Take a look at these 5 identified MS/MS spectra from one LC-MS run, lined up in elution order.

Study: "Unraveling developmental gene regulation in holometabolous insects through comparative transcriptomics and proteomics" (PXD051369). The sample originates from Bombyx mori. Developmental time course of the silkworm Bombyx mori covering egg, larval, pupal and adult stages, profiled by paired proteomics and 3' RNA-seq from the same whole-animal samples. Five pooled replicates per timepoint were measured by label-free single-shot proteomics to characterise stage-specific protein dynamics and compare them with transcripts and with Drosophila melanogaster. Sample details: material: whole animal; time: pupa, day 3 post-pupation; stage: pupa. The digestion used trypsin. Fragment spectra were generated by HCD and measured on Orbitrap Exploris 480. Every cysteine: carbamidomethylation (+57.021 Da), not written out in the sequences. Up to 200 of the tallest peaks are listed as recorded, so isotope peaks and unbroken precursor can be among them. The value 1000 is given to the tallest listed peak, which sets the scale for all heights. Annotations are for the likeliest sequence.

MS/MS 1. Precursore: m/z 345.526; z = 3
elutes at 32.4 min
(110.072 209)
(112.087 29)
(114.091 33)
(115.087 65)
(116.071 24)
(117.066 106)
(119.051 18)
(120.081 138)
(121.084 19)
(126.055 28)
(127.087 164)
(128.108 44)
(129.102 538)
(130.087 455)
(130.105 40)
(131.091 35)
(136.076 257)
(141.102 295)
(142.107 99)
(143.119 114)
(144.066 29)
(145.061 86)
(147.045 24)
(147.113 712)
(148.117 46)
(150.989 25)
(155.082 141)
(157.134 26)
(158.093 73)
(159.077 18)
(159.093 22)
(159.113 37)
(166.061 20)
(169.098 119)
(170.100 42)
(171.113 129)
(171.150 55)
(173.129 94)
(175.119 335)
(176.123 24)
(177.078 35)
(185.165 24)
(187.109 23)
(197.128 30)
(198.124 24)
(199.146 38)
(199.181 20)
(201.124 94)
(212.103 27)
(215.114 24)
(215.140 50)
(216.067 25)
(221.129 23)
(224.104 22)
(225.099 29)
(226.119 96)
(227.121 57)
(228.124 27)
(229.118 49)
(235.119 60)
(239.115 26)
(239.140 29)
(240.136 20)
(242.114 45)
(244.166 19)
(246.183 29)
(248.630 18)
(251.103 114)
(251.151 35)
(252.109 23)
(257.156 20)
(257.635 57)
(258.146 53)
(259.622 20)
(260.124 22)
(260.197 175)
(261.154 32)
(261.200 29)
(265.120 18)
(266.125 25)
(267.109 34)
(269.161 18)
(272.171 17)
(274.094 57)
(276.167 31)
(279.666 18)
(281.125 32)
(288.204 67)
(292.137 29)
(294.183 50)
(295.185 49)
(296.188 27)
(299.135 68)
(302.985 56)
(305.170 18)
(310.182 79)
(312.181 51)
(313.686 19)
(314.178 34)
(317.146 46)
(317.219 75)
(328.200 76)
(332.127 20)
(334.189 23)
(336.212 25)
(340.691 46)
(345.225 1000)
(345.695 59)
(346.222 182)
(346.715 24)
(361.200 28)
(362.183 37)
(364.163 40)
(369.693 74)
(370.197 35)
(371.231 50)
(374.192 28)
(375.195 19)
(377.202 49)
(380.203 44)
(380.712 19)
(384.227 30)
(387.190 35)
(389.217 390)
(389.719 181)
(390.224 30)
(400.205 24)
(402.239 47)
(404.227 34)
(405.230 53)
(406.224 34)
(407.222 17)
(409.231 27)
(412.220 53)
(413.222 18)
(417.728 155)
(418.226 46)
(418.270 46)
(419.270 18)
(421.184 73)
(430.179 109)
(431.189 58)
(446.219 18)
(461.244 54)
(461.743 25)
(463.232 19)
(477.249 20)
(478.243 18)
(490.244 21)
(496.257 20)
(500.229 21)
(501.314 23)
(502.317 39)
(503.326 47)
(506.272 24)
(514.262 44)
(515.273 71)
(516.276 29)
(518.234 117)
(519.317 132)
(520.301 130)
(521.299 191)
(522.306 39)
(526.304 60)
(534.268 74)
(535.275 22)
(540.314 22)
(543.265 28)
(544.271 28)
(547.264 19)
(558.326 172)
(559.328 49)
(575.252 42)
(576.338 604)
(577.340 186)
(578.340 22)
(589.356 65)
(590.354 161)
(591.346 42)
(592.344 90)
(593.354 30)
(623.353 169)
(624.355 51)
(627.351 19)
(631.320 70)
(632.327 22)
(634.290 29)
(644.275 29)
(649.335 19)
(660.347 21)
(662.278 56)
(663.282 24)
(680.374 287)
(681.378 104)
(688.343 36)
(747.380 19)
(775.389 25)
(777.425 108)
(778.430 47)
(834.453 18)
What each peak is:
- 147.113: y1 +K
- 260.197: y2 +I
- 526.304: y4 +HE
- 623.353: y5 +P
- 312.181: y5++
- 680.374: y6 +G
- 340.691: y6++
- 777.425: y7 +P
- 389.217: y7++
- 834.453: y8 +G
- 417.728: y8++
- 461.244: y9++ +S
- 201.124: b2 +IS
- 258.146: b3 +G
- 412.220: b5 +PG
- 129.102: y1-H2O
- 130.087: y1-NH3
- 371.231: y3-H2O
- 240.136: b3-H2O
- 173.129: a2
- 384.227: a5
- 212.103: internal-GPG
- 224.104: internal-SGP-H2O
- 242.114: internal-SGP
- 299.135: internal-SGPG
- 364.163: internal-PHE
- 421.184: internal-GPHE
- 477.249: internal-PHEI
- 518.234: internal-PGPHE
- 631.320: internal-PGPHEI
- 110.072: imm(H)
- 130.105: y1-H2O isotope
- 131.091: y1-NH3 isotope
- 148.117: y1 isotope
- 261.200: y2 isotope
- 389.719: y7++ isotope
- 390.224: y7++ 2nd isotope
- 413.222: b5 isotope
- 418.226: y8++ isotope
- 461.743: y9++ isotope
- 624.355: y5 isotope
- 632.327: internal-PGPHEI isotope
- 681.378: y6 isotope
- 778.430: y7 isotope
Peptide candidates:
  ISGPGPHEIK (prob. 99%)
Organism: Bombyx mori | Neutral mass: 1033.556 Da

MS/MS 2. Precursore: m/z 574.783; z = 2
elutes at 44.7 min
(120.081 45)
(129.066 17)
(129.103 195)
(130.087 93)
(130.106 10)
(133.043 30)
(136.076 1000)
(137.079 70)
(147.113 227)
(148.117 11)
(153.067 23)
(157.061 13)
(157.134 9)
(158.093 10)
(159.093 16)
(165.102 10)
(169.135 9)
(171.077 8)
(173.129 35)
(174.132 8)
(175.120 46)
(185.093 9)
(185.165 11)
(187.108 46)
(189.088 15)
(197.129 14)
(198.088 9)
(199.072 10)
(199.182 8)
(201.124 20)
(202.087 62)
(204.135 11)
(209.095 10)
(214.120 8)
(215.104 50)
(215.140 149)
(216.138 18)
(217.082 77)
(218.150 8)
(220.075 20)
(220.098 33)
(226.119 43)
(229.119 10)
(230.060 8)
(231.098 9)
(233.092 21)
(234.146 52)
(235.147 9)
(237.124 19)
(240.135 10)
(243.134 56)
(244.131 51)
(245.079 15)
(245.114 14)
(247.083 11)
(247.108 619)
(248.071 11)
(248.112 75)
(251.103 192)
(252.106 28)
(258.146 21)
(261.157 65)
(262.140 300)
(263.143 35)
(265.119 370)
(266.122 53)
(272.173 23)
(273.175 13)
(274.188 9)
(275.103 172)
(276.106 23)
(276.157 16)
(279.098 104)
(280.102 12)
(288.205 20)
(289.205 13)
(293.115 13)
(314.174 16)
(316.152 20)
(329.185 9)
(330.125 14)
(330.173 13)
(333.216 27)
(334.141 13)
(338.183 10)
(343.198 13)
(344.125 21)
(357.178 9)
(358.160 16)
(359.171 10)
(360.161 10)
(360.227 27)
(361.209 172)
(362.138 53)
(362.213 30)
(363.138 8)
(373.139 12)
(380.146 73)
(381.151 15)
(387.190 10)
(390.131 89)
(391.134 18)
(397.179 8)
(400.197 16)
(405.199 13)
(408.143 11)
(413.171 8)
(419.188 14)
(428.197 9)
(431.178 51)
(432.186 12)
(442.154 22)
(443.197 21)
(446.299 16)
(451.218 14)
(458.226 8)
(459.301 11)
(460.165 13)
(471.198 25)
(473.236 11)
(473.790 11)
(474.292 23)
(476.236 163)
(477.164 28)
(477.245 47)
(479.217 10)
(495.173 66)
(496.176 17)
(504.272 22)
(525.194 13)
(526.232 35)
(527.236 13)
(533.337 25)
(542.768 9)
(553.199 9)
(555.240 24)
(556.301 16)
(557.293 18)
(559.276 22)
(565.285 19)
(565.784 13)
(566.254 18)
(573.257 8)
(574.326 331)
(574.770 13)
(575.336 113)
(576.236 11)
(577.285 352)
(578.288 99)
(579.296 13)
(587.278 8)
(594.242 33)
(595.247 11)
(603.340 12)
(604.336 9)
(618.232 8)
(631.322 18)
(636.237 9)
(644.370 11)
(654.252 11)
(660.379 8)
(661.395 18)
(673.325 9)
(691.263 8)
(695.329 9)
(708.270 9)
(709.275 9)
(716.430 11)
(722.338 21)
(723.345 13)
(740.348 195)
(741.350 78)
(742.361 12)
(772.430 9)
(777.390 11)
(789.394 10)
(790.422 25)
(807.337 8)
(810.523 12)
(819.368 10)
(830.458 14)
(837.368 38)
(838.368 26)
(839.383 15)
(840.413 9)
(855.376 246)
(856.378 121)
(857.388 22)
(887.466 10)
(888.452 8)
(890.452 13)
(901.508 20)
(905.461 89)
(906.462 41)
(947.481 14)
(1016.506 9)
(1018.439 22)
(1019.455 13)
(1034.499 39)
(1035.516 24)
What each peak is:
- 147.113: y1 +K
- 276.157: y2 +E
- 405.199: y3 +E
- 504.272: y4 +V
- 603.340: y5 +V
- 716.430: y6 +L
- 830.458: y7 +N
- 901.508: y8 +A
- 248.071: b2 +CS
- 129.103: y1-H2O
- 130.087: y1-NH3
- 258.146: y2-H2O
- 387.190: y3-H2O
- 230.060: b2-H2O
- 133.043: a1
- 220.075: a2
- 130.106: y1-H2O isotope
- 148.117: y1 isotope
Peptide candidates:
  CSANLVVEEK (prob. 90%)
Organism: Bombyx mori | Neutral mass: 1147.551 Da
Apparently also in the isolation window: LEDEQSLVSK (2+, m/z 574.30): y2 234.146, b2 243.134, y3 333.216, b3 358.160, y4 446.299, y6 661.395, y8 905.461, y9 1034.499

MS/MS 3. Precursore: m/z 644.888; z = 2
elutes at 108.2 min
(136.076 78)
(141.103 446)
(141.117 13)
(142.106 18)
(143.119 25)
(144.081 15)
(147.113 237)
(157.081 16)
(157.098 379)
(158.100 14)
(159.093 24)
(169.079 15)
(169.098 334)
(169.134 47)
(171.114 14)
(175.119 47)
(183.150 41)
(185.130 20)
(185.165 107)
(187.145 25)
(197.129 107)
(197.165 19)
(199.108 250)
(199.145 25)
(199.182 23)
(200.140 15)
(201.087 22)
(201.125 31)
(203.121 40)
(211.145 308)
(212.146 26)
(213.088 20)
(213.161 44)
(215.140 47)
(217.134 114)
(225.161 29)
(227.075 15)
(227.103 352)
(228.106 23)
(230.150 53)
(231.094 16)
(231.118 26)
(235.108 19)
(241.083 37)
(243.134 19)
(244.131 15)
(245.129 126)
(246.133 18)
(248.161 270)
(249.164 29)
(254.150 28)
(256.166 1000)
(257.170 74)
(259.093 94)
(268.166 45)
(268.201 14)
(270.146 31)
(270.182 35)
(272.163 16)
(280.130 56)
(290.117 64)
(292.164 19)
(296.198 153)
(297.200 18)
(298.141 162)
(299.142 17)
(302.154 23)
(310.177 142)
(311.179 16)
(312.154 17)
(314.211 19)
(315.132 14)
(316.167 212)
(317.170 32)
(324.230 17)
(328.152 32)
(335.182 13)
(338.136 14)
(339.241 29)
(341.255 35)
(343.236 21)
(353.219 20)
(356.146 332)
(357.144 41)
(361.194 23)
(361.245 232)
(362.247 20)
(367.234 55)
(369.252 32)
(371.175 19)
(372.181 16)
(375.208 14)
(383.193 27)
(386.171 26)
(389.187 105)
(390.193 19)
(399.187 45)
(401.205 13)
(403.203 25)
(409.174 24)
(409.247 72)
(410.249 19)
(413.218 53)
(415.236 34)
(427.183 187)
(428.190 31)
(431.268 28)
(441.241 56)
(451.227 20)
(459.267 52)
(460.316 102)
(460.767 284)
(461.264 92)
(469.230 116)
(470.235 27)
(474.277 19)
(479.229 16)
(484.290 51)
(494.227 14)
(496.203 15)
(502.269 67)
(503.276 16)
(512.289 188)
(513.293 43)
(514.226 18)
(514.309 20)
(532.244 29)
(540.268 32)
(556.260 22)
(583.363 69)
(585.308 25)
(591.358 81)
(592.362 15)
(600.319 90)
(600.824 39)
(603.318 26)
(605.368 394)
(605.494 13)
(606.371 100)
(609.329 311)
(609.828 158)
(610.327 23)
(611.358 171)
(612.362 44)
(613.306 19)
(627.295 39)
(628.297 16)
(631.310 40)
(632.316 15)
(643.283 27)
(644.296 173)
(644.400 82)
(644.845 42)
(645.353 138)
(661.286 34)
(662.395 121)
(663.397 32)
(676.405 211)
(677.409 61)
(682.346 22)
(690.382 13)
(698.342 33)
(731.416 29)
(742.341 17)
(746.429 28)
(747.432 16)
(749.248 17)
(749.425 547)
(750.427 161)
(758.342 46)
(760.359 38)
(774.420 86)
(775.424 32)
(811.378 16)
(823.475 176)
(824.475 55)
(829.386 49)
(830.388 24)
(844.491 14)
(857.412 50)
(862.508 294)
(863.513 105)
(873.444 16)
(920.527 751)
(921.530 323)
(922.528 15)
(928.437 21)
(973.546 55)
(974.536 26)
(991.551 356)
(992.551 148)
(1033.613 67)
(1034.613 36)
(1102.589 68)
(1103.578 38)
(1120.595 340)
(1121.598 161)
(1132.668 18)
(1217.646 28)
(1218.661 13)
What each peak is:
- 147.113: y1 +K
- 310.177: y2 +Y
- 409.247: y3 +V
- 605.368: y5 +PV
- 676.405: y6 +A
- 823.475: y7 +F
- 920.527: y8 +P
- 460.767: y8++
- 1033.613: y9 +L
- 157.098: b2 +GV
- 256.166: b3 +V
- 369.252: b4 +L
- 292.164: y2-H2O
- 341.255: a4
- 268.166: internal-APV
- 296.198: internal-PVV
- 316.167: internal-PFA
- 367.234: internal-APVV
- 413.218: internal-PFAP
- 415.236: internal-FAPV
- 512.289: internal-PFAPV
- 611.358: internal-PFAPVV
- 136.076: imm(Y)
- 158.100: b2 isotope
- 257.170: b3 isotope
- 297.200: internal-PVV isotope
- 311.179: y2 isotope
- 317.170: internal-PFA isotope
- 410.249: y3 isotope
- 513.293: internal-PFAPV isotope
- 606.371: y5 isotope
- 612.362: internal-PFAPVV isotope
- 677.409: y6 isotope
- 824.475: y7 isotope
- 921.530: y8 isotope
- 922.528: y8 2nd isotope
- 1034.613: y9 isotope
Peptide candidates:
  GVVLPFAPVVYK (prob. 99%)
Organism: Bombyx mori | Neutral mass: 1287.761 Da

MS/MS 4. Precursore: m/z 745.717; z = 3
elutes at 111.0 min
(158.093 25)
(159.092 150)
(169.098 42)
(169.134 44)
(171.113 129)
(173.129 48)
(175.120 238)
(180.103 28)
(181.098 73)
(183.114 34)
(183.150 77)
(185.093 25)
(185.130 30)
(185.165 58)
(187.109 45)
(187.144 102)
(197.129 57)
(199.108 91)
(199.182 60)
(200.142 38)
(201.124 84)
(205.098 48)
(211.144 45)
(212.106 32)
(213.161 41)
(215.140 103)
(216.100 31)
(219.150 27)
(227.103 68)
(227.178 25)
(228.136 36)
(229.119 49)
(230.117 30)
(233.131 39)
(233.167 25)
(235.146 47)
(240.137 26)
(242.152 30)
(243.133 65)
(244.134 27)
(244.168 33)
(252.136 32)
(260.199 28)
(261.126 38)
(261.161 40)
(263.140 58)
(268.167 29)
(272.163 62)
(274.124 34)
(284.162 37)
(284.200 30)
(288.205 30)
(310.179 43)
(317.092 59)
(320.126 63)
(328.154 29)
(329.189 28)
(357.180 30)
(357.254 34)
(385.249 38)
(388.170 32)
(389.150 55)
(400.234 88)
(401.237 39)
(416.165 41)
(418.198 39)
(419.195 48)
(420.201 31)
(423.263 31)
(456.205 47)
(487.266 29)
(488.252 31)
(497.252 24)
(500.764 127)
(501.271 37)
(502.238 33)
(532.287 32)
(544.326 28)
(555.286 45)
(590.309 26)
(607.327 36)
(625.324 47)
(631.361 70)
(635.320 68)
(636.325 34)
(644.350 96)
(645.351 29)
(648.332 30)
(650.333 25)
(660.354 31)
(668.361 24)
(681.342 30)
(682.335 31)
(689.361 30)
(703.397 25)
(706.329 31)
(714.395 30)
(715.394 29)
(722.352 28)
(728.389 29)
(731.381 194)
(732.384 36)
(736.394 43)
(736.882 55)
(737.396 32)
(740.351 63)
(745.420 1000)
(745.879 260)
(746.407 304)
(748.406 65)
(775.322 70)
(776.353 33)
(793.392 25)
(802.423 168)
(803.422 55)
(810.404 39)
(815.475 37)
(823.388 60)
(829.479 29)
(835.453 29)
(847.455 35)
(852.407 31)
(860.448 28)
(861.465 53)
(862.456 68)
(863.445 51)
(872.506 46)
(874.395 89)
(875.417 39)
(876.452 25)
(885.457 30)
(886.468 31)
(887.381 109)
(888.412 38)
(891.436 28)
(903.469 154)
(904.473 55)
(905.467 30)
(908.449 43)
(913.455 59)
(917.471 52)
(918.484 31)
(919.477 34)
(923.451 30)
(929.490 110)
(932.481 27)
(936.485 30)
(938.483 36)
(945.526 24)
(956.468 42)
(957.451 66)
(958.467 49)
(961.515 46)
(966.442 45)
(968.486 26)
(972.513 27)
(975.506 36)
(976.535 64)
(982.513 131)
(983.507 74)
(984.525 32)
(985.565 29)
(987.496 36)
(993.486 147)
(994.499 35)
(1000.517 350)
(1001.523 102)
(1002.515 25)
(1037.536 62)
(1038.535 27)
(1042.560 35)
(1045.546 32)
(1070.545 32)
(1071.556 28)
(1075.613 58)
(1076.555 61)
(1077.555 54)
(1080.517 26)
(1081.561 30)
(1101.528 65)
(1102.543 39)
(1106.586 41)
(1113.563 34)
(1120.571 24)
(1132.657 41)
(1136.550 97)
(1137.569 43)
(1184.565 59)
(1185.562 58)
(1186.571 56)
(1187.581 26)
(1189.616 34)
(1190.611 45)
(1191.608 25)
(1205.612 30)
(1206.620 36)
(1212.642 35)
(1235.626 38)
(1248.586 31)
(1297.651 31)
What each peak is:
- 175.120: y1 +R
- 288.205: y2 +L
- 644.350: y6
- 731.381: y7 +S
- 802.423: y8 +A
- 903.469: y9 +T
- 1000.517: y10 +P
- 500.764: y10++
- 171.113: b2 +LG
- 268.167: b3 +P
- 488.252: b5 +YG
- 635.320: b6 +F
- 748.406: b7 +L
- 1136.550: b10 +CLD
- 1235.626: b11 +V
- 158.093: y1-NH3
- 885.457: y9-H2O
- 982.513: y10-H2O
- 607.327: a6
- 216.100: internal-ASG
- 357.180: internal-PTAS
- 389.150: internal-CLD
- 502.238: internal-LCLD
- 501.271: y10++ isotope
- 636.325: b6 isotope
- 645.351: y6 isotope
- 732.384: y7 isotope
- 803.422: y8 isotope
- 886.468: y9-H2O isotope
- 904.473: y9 isotope
- 1001.523: y10 isotope
Peptide candidates:
  LGPYGFLCLDVPTASGNQGLR (prob. 99%)
Organism: Bombyx mori | Neutral mass: 2234.129 Da
Apparently also in the isolation window: GLLEDVFNLSPAGR (2+, m/z 744.40): b3 284.200, y4 400.234, y5 487.266, y7 714.395, y8 861.465

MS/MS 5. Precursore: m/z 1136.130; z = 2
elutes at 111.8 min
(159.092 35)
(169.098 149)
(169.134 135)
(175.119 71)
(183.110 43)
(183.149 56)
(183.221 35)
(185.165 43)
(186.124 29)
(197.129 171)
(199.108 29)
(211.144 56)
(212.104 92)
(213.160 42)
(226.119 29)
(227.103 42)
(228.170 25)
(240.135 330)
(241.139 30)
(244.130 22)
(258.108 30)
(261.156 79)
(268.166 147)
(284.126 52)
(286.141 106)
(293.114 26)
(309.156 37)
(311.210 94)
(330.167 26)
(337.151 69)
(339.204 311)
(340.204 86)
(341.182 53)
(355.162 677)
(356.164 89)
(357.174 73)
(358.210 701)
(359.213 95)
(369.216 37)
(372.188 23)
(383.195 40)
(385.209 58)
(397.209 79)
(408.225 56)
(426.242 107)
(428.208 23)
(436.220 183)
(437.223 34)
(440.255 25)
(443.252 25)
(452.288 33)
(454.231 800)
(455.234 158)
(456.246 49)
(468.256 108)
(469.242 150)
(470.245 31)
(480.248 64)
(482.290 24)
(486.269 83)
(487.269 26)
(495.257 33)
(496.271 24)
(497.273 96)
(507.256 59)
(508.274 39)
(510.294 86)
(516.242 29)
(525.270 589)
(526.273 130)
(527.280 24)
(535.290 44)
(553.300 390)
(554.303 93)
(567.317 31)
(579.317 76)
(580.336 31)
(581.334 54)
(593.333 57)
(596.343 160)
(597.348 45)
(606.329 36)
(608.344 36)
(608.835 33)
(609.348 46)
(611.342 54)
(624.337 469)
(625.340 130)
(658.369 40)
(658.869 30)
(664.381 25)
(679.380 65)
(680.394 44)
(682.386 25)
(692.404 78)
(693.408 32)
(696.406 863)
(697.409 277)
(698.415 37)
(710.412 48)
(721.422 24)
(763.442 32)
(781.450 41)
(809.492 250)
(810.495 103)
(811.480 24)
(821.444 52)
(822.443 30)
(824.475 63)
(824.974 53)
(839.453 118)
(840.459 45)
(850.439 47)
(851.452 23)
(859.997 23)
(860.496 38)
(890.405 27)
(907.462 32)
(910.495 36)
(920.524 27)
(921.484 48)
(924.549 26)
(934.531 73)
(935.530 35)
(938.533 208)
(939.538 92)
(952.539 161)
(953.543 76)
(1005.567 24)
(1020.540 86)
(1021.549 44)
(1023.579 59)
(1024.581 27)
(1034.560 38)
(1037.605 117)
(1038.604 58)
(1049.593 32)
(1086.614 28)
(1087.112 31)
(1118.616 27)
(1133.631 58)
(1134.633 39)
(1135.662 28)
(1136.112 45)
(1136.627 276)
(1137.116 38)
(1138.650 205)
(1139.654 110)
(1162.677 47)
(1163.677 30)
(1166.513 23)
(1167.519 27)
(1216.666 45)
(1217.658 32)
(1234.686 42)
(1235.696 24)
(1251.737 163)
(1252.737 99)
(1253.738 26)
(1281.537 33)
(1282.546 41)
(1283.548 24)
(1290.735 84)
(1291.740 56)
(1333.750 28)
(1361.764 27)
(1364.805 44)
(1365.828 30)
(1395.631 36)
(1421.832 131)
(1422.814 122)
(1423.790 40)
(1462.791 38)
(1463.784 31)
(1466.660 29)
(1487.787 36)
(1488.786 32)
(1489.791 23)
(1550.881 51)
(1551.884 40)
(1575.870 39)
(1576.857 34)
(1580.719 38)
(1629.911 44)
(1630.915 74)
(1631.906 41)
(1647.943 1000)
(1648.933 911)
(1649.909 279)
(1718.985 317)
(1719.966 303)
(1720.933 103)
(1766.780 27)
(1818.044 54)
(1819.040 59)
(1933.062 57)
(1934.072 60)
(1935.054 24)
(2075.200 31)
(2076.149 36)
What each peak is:
- 261.156: y2 +NK
- 358.210: y3 +P
- 486.269: y4 +Q
- 696.406: y6 +PI
- 809.492: y7 +L
- 938.533: y8 +E
- 1037.605: y9 +V
- 1138.650: y10 +T
- 1251.737: y11 +L
- 1421.832: y13 +GL
- 1550.881: y14 +E
- 1647.943: y15 +P
- 824.475: y15++
- 1718.985: y16 +A
- 859.997: y16++
- 1818.044: y17 +V
- 1933.062: y18 +D
- 197.129: b2 +VP
- 268.166: b3 +A
- 339.204: b4 +A
- 454.231: b5 +D
- 553.300: b6 +V
- 624.337: b7 +A
- 850.439: b9 +PE
- 907.462: b10 +G
- 1020.540: b11 +L
- 1133.631: b12 +L
- 1333.750: b14 +TV
- 1462.791: b15 +E
- 1575.870: b16 +L
- 244.130: y2-NH3
- 341.182: y3-NH3
- 468.256: y4-H2O
- 469.242: y4-NH3
- 679.380: y6-NH3
- 920.524: y8-H2O
- 1630.915: y15-NH3
- 436.220: b5-H2O
- 535.290: b6-H2O
- 606.329: b7-H2O
- 1216.666: b13-H2O
- 169.134: a2
- 311.210: a4
- 596.343: a7
- 822.443: a9
- 169.098: internal-PA
- 183.149: internal-LP-CO
- 199.108: internal-PE-CO
- 211.144: internal-LP
- 212.104: internal-PN
- 226.119: internal-QP
- 227.103: internal-PE
- 240.135: internal-PAA
- 258.108: internal-AAD
- 284.126: internal-PEG
- 286.141: internal-ADV
- 330.167: internal-TVE
- 355.162: internal-PAAD
- 383.195: internal-DVAP
- 397.209: internal-VAPE
- 443.252: internal-LTVE
- 452.288: internal-LPIQ
- 510.294: internal-PEGLL
- 525.270: internal-PAADVA
- 611.342: internal-PEGLLT
- 241.139: internal-PAA isotope
- 356.164: internal-PAAD isotope
- 359.213: y3 isotope
- 437.223: b5-H2O isotope
- 455.234: b5 isotope
- 470.245: y4-NH3 isotope
- 487.269: y4 isotope
- 526.273: internal-PAADVA isotope
- 527.280: internal-PAADVA 2nd isotope
- 554.303: b6 isotope
- 597.348: a7 isotope
- 625.340: b7 isotope
- 697.409: y6 isotope
- 698.415: y6 2nd isotope
- 810.495: y7 isotope
- 824.974: y15++ isotope
- 860.496: y16++ isotope
- 939.538: y8 isotope
- 1021.549: b11 isotope
- 1038.604: y9 isotope
- 1134.633: b12 isotope
- 1139.654: y10 isotope
- 1252.737: y11 isotope
- 1253.738: y11 2nd isotope
- 1463.784: b15 isotope
- 1551.884: y14 isotope
- 1631.906: y15-NH3 isotope
- 1648.933: y15 isotope
- 1819.040: y17 isotope
- 1934.072: y18 isotope
Peptide candidates:
  VPAADVAPEGLLTVELPIQPNK (prob. 99%)
Organism: Bombyx mori | Neutral mass: 2270.245 Da